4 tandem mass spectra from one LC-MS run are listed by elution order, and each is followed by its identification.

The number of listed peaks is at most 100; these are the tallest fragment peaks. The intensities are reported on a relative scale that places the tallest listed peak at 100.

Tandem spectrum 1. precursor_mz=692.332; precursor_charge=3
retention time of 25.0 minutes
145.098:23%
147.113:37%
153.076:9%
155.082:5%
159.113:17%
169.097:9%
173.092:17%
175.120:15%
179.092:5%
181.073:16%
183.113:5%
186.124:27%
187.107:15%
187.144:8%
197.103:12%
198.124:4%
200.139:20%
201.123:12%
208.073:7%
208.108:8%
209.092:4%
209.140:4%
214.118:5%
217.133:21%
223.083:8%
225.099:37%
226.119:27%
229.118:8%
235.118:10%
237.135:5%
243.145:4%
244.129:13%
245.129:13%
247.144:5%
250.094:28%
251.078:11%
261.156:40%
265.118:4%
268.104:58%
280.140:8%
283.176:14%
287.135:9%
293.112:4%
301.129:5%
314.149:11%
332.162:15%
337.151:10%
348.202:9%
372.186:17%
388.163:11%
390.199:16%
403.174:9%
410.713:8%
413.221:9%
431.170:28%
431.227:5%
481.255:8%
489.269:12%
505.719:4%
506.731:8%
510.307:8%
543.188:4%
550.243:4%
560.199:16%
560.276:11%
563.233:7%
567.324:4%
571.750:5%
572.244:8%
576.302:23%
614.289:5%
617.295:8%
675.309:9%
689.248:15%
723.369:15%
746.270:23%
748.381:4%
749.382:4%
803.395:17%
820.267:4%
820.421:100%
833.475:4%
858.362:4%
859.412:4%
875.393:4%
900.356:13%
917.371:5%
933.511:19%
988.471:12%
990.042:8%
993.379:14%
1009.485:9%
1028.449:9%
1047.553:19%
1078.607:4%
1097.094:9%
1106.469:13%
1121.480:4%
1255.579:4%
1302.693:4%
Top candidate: [Carbamyl]-SHYEEGPGKNLPFSVENK
Match confidence: 0.99
Next best: none close
Bond coverage: 15 of 17
Source protein: Cytochrome c oxidase subunit 7C, mitochondrial (COX7C, P15954)
Position in protein: 17-34
Stretches of unproven order: S1-H2, P7-G8
Annotated peaks: y1 at 147.113; internal-GP at 155.082; internal-SV-CO at 159.113; internal-SV-H2O at 169.097; internal-GK at 186.124; internal-SV at 187.107; internal-VE-CO at 201.123; internal-PF-CO at 217.133; internal-VE at 229.118; y2-H2O at 243.145; y2-NH3 at 244.129; internal-PF at 245.129; b2-H2O at 250.094; y2 at 261.156; internal-YE-CO at 265.118; b2 at 268.104; y5-NH3++ at 280.140; internal-PGK at 283.176; internal-YE at 293.112; internal-HY at 301.129; internal-PFS-H2O at 314.149; internal-PFS at 332.162; y3-H2O at 372.186; y3 at 390.199; a3 at 403.174; y7++ at 410.713; b3 at 431.170; internal-PFSV at 431.227; y4 at 489.269; b9-H2O++ at 505.719; internal-PGKNL at 510.307; b4 at 560.199; internal-PFSVE at 560.276; b10-NH3++ at 563.233; b10++ at 571.750; y5 at 576.302; b5 at 689.248; y6 at 723.369; b6 at 746.270; y14-H2O++ at 749.382; y7-NH3 at 803.395; y7 at 820.421; b8 at 900.356; y8 at 933.511; b9 at 1028.449; y9 at 1047.553; b11 at 1255.579

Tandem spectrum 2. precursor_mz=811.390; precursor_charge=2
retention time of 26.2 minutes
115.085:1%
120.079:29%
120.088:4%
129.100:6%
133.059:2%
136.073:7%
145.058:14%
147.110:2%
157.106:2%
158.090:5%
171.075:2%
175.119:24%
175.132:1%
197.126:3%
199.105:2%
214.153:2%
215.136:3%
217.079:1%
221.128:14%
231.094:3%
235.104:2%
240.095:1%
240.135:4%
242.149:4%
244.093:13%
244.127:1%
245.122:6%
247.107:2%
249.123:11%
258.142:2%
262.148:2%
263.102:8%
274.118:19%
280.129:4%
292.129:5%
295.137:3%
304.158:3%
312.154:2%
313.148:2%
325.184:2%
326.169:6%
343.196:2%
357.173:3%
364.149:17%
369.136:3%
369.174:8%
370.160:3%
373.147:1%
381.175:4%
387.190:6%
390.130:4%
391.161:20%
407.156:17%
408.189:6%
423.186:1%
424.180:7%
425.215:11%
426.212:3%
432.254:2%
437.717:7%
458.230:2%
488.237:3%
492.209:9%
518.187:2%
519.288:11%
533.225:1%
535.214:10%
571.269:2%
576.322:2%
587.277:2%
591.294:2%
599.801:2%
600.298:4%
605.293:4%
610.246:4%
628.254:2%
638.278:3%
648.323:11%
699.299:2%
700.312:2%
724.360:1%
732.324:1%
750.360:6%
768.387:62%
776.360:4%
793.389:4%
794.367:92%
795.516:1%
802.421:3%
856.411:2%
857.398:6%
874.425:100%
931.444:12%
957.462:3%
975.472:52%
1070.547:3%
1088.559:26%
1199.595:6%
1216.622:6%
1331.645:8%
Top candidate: [Acetyl]-TFDQLTPEESKER
Match confidence: 0.99
Next best: none close
Bond coverage: 10 of 12
Source protein: Calumenin (CALU, O43852)
Position in protein: 60-72
Stretches of unproven order: T1-F2, P7-E8
Annotated peaks: immonium F at 120.079; y1-H2O at 157.106; y1-NH3 at 158.090; y1 at 175.119; y2 at 304.158; internal-QLT-H2O at 325.184; internal-QLT at 343.196; internal-DQL at 357.173; internal-FDQ at 391.161; y3 at 432.254; y7++ at 437.717; y8++ at 488.237; y4 at 519.288; internal-PEESK at 571.269; y10-H2O++ at 599.801; y10-NH3++ at 600.298; y5 at 648.323; internal-PEESKE at 700.312; y7-H2O at 856.411; y7-NH3 at 857.398; y7 at 874.425; y8-H2O at 957.462; y8 at 975.472; y9-H2O at 1070.547; y9 at 1088.559; y10-NH3 at 1199.595; y10 at 1216.622; y11 at 1331.645

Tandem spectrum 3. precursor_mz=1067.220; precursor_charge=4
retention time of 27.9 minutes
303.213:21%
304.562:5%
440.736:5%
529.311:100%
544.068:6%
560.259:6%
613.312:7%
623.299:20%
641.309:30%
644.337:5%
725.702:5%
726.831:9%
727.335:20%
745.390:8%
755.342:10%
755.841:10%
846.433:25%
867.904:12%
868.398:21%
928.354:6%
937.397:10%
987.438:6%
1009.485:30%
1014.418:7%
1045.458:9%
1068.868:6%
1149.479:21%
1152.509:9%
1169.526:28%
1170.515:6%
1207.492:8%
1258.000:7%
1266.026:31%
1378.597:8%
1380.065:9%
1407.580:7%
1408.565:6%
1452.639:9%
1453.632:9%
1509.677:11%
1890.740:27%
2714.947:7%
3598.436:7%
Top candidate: FSPATHPSEGLEENYC[Carbamidomethyl]RNPDNDPQGPWC[Carbamidomethyl]YTTDPEKR with an M+1 precursor
Match confidence: 0.85
Next best: none of these [0.15]
Bond coverage: 12 of 35
Source protein: Plasminogen (PLG, P00747)
Position in protein: 137-172
Stretches of unproven order: F1-H6, P7-N18, P19-D22, P23-Q24, P26-W27, P33-E34, K35-R36
Annotated peaks: y2 at 303.213; y4 at 529.311; a6 at 613.312; b6-H2O at 623.299; b6 at 641.309; y5 at 644.337; y11++ at 726.831; y11++ M+1 at 727.335; y6 at 745.390; y12++ at 755.342; y12++ M+1 at 755.841; y7 at 846.433; y14++ at 867.904; y14++ M+1 at 868.398; y8 at 1009.485; b18++ at 1045.458; y9-NH3 at 1152.509; y9 at 1169.526; b22++ at 1266.026; b24++ at 1378.597; y11 at 1452.639; y11 M+1 at 1453.632; y12 at 1509.677

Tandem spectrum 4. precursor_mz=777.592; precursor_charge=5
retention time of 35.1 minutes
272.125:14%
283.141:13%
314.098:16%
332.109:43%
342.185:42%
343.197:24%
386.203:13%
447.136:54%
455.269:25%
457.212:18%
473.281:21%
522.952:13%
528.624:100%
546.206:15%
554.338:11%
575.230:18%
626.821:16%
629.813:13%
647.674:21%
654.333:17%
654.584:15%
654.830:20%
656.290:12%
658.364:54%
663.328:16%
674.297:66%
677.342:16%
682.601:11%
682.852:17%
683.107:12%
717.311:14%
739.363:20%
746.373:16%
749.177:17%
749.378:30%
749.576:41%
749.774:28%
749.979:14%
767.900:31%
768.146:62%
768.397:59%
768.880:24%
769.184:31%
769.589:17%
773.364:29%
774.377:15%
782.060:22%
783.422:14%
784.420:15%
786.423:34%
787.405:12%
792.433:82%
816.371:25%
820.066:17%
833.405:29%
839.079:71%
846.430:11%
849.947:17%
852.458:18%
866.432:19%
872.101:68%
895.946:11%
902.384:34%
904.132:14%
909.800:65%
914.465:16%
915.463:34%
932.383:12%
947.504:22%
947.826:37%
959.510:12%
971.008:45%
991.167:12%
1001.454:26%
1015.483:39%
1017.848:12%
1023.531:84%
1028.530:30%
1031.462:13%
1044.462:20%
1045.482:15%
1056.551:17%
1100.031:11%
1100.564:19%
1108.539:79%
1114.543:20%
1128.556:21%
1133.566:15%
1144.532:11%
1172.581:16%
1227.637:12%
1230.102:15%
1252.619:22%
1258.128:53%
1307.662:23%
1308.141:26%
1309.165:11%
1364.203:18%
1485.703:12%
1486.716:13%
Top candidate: [Carbamyl]-VKDTDDVPMILVGNKC[Carbamidomethyl]DLEDERVVGKEQGQNLAR
Match confidence: 0.99
Next best: none close
Bond coverage: 22 of 33
Stretches of unproven order: K2-D3, T4-D6, E21-V24, G25-K26, G29-Q30, N31-R34
Annotated peaks: internal-DTD-H2O at 314.098; internal-DTD at 332.109; internal-PMI at 342.185; b3 at 386.203; internal-DTDD at 447.136; y4-H2O at 455.269; b8++ at 457.212; y4 at 473.281; y14+++ at 528.624; internal-PMILV at 554.338; b11-H2O++ at 626.821; y17+++ at 647.674; y6 at 658.364; b6 at 717.311; y19+++ at 739.363; y33^5 at 749.177; y33^5 M+1 at 749.378; y33^5 M+2 at 749.576; y33^5 M+3 at 749.774; y20+++ at 782.060; y14-H2O++ at 783.422; y7 at 786.423; y14++ at 792.433; b7 at 816.371; y21+++ at 820.066; y22+++ at 839.079; y15++ at 849.947; y23+++ at 872.101; y24+++ at 909.800; y16++ at 914.465; y8 at 915.463; y25+++ at 947.504; y17++ at 971.008; y26+++ at 991.167; y27+++ at 1023.531; y18++ at 1028.530; b9 at 1044.462; y28+++ at 1056.551; y19-NH3++ at 1100.031; y10 at 1100.564; y19++ at 1108.539; y20++ at 1172.581; b11-H2O at 1252.619; y22++ at 1258.128; y23++ at 1307.662; y24++ at 1364.203

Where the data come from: Derived from Homo sapiens. Sample conditions: material: lung tissue; clinical group: lung squamous cell carcinoma tumor; method: label-free LC-MS/MS, Q Exactive, basic reversed-phase fractionation; fraction: bRPLC fraction 01. For digestion, trypsin was used. Ions fragmented via HCD.